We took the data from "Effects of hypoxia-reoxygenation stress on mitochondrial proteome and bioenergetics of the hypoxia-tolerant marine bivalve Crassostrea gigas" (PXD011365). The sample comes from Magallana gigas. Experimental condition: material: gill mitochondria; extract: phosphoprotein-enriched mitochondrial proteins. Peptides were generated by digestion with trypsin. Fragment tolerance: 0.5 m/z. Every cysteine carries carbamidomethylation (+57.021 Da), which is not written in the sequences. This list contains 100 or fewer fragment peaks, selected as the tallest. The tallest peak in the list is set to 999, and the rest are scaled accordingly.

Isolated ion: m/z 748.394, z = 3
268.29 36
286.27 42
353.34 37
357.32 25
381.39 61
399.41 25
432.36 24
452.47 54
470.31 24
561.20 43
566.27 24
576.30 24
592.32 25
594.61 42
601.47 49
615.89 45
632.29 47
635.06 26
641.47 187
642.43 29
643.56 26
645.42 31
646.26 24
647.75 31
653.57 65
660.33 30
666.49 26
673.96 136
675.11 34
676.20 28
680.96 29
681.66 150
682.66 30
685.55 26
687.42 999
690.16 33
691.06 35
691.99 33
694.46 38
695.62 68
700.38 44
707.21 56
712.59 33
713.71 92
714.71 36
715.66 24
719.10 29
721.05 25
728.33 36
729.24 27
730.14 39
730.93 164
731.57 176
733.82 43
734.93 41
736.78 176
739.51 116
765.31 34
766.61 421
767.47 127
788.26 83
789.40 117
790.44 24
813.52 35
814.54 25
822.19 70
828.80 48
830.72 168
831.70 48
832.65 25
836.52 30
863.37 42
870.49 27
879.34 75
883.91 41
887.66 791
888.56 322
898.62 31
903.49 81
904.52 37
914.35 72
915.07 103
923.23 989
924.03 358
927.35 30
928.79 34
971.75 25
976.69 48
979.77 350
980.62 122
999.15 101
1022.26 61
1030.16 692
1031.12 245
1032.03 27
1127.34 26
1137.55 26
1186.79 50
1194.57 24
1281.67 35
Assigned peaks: 700.38 = y6, 813.52 = y7, 1186.79 = y10, 673.96 = y11(2+), 730.93 = y12(2+), 766.61 = y13(2+), 830.72 = y14(2+), 887.66 = y15(2+), 923.23 = y16(2+), 979.77 = y17(2+), 1030.16 = y18(2+), 687.42 = y18(3+), 286.27 = b3, 399.41 = b4, 470.31 = b5
Top hit: AITIANQANCPLYIVHVMSK
Conf.: confident
Competing matches: n/a
Modified residues: only the fixed ones | Calculated mass: 2242.1602 Da | Intensity explained: 49% | Observed mass: 2242.160 Da | Stretches of unproven order: A1-I2, P11-Y13, V15-K20